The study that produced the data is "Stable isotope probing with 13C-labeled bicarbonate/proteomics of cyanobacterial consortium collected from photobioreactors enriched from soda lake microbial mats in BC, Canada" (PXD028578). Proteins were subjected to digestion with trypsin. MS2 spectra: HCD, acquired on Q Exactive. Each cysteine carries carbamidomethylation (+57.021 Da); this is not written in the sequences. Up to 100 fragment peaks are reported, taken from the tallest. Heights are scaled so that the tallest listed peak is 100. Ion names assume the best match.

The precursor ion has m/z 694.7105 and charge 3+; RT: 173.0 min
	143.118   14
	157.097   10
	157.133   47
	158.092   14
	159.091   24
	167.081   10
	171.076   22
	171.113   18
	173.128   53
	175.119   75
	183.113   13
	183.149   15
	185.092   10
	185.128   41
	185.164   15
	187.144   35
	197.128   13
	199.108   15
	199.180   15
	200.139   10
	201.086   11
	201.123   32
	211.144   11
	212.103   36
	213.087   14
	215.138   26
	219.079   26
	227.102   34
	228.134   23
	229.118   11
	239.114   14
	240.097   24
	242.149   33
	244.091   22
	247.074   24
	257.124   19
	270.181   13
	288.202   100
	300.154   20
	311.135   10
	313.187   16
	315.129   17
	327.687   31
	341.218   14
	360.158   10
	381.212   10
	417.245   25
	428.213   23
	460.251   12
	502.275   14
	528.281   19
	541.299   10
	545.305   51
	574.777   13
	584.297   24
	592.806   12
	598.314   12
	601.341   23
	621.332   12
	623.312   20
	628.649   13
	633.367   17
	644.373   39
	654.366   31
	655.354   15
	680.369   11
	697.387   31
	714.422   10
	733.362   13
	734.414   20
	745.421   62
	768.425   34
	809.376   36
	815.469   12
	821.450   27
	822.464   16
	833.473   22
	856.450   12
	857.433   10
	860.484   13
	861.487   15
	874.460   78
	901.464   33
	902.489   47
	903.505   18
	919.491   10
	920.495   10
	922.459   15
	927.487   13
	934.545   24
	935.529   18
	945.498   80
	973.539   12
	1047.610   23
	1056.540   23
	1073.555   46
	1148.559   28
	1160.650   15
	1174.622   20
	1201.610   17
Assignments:
a2 157.133
y1-17 158.092
y1 175.119
b2 185.128
internal-GVA 228.134
internal-LGV 270.181
y2 288.202
b3 300.154
internal-ALQ 313.187
internal-ADQ 315.129
internal-LGVA 341.218
y3 417.245
b4 428.213
y4-17 528.281
b5 541.299
y4 545.305
b6 598.314
y5 644.373
b7 697.387
y6 745.421
b8 768.425
y7-18 856.450
y7-17 857.433
y7 874.460
y8-18 927.487
y8 945.498
y9-17 1056.540
y9 1073.555
y10 1201.610
Assignment: IADQLGVALQQAETVQELR - 0.99
Modified residues: none | Elemental formula: C89H152N26O31 | Theoretical neutral mass: 2081.1117 Da | Precursor error: -1.0 ppm | Matched intensity: 41% | Backbone bonds with an ion: 17 of 18 | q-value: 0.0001 | Measured neutral mass: 2081.110 Da | Order not shown by the fragments: I1-A2